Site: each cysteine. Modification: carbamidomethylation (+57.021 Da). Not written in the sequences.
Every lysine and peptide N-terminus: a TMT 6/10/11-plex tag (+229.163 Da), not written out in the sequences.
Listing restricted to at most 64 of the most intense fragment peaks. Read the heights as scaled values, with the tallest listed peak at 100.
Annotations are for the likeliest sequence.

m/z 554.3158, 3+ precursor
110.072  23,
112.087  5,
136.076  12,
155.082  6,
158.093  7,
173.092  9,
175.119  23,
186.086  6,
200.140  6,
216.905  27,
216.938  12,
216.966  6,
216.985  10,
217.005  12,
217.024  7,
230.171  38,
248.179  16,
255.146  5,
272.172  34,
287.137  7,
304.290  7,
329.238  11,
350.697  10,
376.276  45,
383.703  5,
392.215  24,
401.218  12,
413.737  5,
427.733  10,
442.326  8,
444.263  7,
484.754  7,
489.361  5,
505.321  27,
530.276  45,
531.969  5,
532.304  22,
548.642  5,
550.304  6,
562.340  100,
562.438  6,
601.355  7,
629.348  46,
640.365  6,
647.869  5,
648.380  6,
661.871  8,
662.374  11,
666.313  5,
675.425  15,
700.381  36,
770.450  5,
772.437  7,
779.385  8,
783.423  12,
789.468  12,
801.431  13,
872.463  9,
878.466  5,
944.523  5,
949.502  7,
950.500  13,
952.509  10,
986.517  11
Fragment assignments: y1 +K 376.276 | y2 +E 505.321 | y3 +G 562.340 | y4 +L 675.425 | y5 +N 789.468 | b3 +DAN 530.276 | b4 +V 629.348 | b5 +A 700.381 | b6 +T 801.431 | b7 +A 872.463 | b8 +N 986.517 | y5-17 772.437 | y7-17 944.523 | b6-18 783.423 | a4 601.355 | parent-17(3+) 548.642 | AT-18 internal 155.082 | AN-28 internal 158.093 | AT internal 173.092 | AN internal 186.086 | TAN internal 287.137 | whole tag 230.171
Sequence: DANVATANLGEK (confidence 0.99)
Monoisotopic mass: 1659.9197 Da | Protein match: Secretogranin-1 (Chgb, O35314) | Residues: 311-322 | Protein's organism: Rattus norvegicus

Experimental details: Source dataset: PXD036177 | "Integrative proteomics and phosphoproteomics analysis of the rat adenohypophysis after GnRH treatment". Organism of origin: Rattus norvegicus. Experimental condition: material: adenohypophysis; multiplexed conditions: negative control and GnRH (gonadorelin) treated. Protein digestion was performed with trypsin. Instrument and fragmentation method: Q Exactive HF, HCD.